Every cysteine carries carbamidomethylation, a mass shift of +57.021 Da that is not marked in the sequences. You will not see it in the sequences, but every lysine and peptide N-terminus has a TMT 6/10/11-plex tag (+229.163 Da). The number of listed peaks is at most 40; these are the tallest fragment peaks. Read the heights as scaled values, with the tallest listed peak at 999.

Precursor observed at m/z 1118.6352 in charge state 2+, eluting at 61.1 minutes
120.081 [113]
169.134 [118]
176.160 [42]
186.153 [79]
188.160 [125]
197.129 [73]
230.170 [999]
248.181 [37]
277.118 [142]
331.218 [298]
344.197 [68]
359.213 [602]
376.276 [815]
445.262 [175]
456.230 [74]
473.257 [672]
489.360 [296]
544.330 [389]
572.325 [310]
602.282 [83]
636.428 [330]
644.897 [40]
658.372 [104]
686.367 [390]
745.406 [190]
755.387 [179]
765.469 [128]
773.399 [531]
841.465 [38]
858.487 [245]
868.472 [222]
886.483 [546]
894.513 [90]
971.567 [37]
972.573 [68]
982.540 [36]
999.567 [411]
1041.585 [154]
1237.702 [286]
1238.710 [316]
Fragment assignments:
mz,ion
376.276,y(1)
489.360,y(2)
636.428,y(3)
765.469,y(4)
894.513,y(5)
1041.585,y(6)
1237.702,y(8)
359.213,b(1)
473.257,b(2)
572.325,b(3)
686.367,b(4)
773.399,b(5)
886.483,b(6)
999.567,b(7)
456.230,b(2)-NH3
755.387,b(5)-H2O
868.472,b(6)-H2O
982.540,b(7)-NH3
331.218,a(1)
445.262,a(2)
544.330,a(3)
658.372,a(4)
745.406,a(5)
858.487,a(6)
971.567,a(7)
169.134,int. PV-CO
197.129,int. PV
277.118,int. FE
344.197,int. PVF
602.282,int. PVFEE
120.081,imm(F)
230.170,whole tag
1238.710,y(8) isotope
Ranked matches:
1. ENVNSLLPVFEEFLK 99%
Chemical formula: C99[13C]8H168N20[15N]2O29; Share of listed intensity explained: 96%; Backbone bonds with an ion: 13 of 14; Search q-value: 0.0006; Observed mass: 2235.256 Da

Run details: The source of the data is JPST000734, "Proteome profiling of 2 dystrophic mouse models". The sample was sourced from Mus musculus. The sample: strain: C57BL/6 background; material: tibialis anterior muscle; health: mixed: healthy and Duchenne muscular dystrophy models; time: 80 weeks of age; multiplexed genotypes: wild type, mdx, mdx52 (3 mice each); fraction: IEF fraction 34. Protease for the digest: trypsin. Instrument and fragmentation method: Q Exactive, HCD.